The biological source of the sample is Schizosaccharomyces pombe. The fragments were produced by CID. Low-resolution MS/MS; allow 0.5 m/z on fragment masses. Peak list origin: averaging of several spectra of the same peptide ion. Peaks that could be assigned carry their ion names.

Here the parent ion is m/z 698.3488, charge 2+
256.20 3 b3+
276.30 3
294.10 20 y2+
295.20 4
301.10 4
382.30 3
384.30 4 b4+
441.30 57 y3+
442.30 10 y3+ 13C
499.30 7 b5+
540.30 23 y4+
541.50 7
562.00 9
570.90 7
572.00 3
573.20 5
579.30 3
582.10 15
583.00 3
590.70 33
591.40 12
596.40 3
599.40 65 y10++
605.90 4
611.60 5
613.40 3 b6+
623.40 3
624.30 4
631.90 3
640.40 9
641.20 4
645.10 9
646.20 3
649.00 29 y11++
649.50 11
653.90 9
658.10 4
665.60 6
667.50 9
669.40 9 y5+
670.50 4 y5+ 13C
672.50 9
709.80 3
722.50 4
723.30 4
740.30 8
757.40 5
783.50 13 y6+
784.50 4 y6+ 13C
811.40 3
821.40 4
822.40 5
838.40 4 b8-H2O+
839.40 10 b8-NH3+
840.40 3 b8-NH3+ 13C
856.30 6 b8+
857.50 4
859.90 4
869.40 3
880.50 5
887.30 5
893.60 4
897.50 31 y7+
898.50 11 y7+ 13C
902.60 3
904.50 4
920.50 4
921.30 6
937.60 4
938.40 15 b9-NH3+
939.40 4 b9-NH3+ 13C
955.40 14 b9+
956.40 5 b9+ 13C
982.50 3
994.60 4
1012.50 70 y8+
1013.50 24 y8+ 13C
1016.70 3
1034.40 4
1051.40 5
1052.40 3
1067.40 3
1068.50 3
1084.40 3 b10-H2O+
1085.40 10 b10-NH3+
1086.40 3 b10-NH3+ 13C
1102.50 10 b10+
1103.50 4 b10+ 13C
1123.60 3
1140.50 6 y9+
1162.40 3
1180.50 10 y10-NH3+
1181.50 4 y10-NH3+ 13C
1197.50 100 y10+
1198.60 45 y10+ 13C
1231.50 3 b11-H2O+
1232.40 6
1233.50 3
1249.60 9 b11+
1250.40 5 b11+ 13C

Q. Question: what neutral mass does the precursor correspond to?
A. 1394.683 Da, i.e. (m/z − 1.00728) × 2.

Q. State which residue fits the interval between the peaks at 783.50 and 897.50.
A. A residue mass of 114.04, that of asparagine (N), matches the observed gap of 114.00.

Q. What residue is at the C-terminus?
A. Residue: lysine (K).

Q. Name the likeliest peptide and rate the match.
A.
  VVGQDNNEVFFK | 0.99

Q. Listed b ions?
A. b3, b4, b5, b6, b8, b9, b10 and b11.